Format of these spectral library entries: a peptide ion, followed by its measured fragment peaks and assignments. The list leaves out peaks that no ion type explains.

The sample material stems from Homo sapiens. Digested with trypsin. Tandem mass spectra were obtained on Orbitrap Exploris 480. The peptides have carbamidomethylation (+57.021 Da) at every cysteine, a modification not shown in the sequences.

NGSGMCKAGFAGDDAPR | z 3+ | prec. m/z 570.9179
- 104.0531 | 111 imm(M),
- 120.0810 | 522 imm(F),
- 133.0432 | 173 imm(C(cam)),
- 144.0770 | 217 a(2),
- 155.0456 | 79 b(2)-NH3,
- 172.0720 | 442 b(2),
- 241.0938 | 89 b(3)-H2O,
- 259.1039 | 127 b(3),
- 272.1719 | 133 y(2),
- 289.1340 | 144 internal CK,
- 343.2095 | 385 y(3),
- 351.1663 | 68 y(7)^2,
- 458.2375 | 364 y(4),
- 544.2654 | 70 y(11)-NH3^2,
- 552.7800 | 113 y(11)^2,
- 564.9144 | 191 parent-H2O^3,
- 573.2648 | 223 y(5),
- 630.2857 | 1000 y(6),
- 632.7924 | 334 y(12)^2,
- 698.3125 | 99 y(13)^2,
- 701.3210 | 634 y(7),
- 726.8234 | 576 y(14)^2,
- 770.3407 | 333 y(15)^2,
- 798.8530 | 189 y(16)^2,
- 799.3494 | 217 y(16)^2+i,
- 846.3208 | 78 b(9)-NH3,
- 848.3901 | 154 y(8),
- 863.3499 | 111 b(9),
- 905.4120 | 482 y(9),
- 976.4486 | 417 y(10),
- 1104.5527 | 78 y(11)
Confidence in the match: 0.99